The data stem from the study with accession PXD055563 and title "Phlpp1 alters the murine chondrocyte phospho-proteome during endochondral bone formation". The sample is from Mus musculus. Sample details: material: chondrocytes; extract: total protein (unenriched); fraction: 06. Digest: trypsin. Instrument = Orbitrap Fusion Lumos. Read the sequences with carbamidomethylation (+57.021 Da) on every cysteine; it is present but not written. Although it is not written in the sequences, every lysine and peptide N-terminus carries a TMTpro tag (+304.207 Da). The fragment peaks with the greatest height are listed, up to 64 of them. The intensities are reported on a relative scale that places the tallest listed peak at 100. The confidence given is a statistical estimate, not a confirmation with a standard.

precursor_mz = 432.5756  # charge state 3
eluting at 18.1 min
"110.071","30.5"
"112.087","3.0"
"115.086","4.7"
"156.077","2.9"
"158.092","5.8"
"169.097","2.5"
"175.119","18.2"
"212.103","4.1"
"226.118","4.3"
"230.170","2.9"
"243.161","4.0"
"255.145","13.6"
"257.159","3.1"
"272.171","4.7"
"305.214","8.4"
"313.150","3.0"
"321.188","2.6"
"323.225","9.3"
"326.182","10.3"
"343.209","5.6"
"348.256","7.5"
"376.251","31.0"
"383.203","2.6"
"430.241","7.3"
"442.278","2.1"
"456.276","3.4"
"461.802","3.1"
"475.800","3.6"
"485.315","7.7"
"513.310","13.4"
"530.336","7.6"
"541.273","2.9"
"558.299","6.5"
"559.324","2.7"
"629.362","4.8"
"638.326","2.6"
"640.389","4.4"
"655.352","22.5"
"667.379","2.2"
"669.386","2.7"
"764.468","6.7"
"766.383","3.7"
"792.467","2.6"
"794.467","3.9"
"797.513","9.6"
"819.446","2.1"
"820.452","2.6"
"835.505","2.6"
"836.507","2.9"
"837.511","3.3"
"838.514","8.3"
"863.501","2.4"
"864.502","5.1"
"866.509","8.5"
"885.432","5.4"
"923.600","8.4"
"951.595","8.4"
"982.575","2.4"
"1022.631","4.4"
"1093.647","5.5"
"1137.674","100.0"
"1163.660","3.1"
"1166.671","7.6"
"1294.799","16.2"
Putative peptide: AHQPQSPAR [probable]
Calculated monoisotopic mass: 1294.7067 Da
Explained intensity: 39%
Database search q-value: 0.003
Protein: Necdin (Ndn, P25233)
Residues: 83-91
Measured neutral mass: 1294.705 Da
Order not fixed by the main ion series: P7-A8
Peaks accounted for: 110.071: imm H; 112.087: imm R-NH3; 158.092: y1-NH3; 175.119: y1; 257.159: b2++; 305.214: tag ion; 313.150: int(PQS); 321.188: b3++; 326.182: y3-NH3; 343.209: y3; 348.256: a1; 376.251: b1; 383.203: y7-H2O++; 430.241: y4; 485.315: a2; 513.310: b2; 541.273: y5-NH3; 558.299: y5; 638.326: y6-NH3; 655.352: y6; 766.383: y7-NH3